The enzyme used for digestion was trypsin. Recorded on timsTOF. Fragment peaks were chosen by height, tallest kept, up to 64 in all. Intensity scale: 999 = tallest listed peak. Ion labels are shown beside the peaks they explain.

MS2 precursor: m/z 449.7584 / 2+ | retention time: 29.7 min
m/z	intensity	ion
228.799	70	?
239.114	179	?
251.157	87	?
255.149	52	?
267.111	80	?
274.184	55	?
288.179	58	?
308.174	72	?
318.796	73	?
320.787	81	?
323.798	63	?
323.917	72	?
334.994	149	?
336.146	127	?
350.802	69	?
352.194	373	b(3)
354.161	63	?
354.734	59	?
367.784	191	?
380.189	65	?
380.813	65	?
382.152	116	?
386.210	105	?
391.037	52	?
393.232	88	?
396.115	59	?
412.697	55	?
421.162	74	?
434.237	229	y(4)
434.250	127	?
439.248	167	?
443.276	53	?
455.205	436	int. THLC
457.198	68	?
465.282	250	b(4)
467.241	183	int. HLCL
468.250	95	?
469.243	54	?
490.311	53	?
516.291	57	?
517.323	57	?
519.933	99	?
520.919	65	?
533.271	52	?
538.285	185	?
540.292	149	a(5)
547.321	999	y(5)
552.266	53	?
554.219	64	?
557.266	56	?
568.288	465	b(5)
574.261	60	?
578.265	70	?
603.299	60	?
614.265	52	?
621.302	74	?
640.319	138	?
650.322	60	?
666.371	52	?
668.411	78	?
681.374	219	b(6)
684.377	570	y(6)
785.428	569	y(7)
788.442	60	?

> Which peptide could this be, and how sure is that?
  LTHLCLAK	99%

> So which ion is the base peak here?
m/z: 547.321 | Ion: y(5) | Description: the last 5 residues (LCLAK), charge 1+